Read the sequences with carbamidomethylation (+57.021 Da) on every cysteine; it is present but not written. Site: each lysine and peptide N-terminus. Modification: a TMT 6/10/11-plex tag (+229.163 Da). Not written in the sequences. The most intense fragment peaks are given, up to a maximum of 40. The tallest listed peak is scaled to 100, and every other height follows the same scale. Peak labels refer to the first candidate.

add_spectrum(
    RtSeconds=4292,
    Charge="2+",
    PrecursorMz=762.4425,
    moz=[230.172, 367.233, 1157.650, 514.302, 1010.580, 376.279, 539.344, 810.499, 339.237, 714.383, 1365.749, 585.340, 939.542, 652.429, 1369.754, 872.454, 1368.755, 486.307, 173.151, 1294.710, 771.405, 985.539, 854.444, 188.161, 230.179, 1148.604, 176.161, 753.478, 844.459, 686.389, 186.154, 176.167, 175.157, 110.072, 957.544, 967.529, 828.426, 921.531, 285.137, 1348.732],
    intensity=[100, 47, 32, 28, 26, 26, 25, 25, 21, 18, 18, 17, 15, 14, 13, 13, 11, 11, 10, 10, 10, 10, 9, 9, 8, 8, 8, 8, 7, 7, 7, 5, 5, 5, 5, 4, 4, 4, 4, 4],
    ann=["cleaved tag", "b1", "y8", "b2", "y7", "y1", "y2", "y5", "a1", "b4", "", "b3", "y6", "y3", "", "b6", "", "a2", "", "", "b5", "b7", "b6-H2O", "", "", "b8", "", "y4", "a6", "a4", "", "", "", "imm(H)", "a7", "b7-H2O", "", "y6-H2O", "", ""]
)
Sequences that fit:
1. HFAEGTLYK: near certain, 99%
Calculated mass: 1522.8550 Da
Mass error: +10.2 ppm
Cleavages seen: 8 of 8
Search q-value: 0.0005
Order not shown by the fragments: none

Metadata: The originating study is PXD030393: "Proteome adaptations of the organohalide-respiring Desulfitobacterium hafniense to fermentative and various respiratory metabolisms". Organism: Desulfitobacterium hafniense DCB-2. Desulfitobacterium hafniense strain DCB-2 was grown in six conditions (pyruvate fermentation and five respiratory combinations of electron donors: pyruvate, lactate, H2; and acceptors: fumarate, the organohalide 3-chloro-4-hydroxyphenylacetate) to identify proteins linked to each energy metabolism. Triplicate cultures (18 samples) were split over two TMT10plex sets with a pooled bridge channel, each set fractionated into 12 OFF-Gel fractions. Cleaved with trypsin. Peptides were fragmented with HCD and the spectra were recorded on Orbitrap Fusion Lumos.